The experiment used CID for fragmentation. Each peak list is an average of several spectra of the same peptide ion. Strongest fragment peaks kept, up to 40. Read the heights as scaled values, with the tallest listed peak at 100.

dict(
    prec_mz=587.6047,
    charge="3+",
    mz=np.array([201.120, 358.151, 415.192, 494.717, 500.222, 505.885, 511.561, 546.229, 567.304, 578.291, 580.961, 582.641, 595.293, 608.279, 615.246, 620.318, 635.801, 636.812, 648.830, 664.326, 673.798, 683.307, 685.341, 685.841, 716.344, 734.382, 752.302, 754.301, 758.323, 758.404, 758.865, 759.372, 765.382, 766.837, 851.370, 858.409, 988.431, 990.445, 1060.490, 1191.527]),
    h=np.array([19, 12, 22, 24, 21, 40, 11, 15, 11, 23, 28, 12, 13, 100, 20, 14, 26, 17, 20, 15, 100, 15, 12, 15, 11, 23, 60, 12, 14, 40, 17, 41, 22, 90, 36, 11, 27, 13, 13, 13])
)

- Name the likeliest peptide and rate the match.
  DIWMGAVHVHDAAMAH
Match confidence: 99%

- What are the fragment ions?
  358.151 is y3+ | 500.222 is y5+ | 615.246 is y6+ | 752.302 is y7+ | 851.370 is y8+ | 988.431 is y9+ | 494.717 is y9++ | 608.279 is y12++ | 673.798 is y13++ | 766.837 is y14++ | 511.561 is y14+++ | 415.192 is b3+ | 546.229 is b4+ | 201.120 is a2+